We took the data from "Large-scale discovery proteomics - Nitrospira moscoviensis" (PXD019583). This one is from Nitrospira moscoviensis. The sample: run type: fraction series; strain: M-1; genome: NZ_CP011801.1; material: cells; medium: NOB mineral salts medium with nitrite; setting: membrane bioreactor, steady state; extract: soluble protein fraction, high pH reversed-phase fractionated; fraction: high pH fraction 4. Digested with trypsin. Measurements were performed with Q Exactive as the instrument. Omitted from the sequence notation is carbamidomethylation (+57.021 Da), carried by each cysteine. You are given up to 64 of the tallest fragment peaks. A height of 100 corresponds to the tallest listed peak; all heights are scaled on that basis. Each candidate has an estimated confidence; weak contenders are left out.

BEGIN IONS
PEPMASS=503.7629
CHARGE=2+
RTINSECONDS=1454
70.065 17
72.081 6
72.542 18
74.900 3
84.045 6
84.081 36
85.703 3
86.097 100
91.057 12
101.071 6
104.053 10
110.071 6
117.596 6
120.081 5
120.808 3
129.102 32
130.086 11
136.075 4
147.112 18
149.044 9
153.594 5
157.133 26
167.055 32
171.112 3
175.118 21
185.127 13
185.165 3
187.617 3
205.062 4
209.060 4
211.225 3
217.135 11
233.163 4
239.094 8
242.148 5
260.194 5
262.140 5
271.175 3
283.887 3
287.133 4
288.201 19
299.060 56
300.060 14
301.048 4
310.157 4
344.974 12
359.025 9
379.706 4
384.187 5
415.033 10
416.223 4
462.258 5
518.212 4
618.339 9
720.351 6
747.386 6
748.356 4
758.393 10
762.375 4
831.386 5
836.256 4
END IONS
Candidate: LAGM[Oxidation]GVSIDK (confident)
Modifications: oxidation on M4
Calculated monoisotopic mass: 1005.5165 Da
Precursor error: -5.2 ppm
Matched intensity: 42%
Bond coverage: 6 of 9
Organism: Nitrospira moscoviensis
Observed mass: 1005.511 Da
Order not fixed by the main ion series: L1-A2, G5-V6, S7-I8
Assigned peaks: 72.081 -> V immonium, 84.081 -> K-NH3 immonium, 86.097 -> L/I immonium, 104.053 -> M immonium, 129.102 -> y_1-H2O, 130.086 -> y_1-NH3, 147.112 -> y_1, 157.133 -> a_2, 185.127 -> b_2, 242.148 -> b_3, 262.140 -> y_2, 462.258 -> y_4, 618.339 -> y_6, 748.356 -> y_7-NH3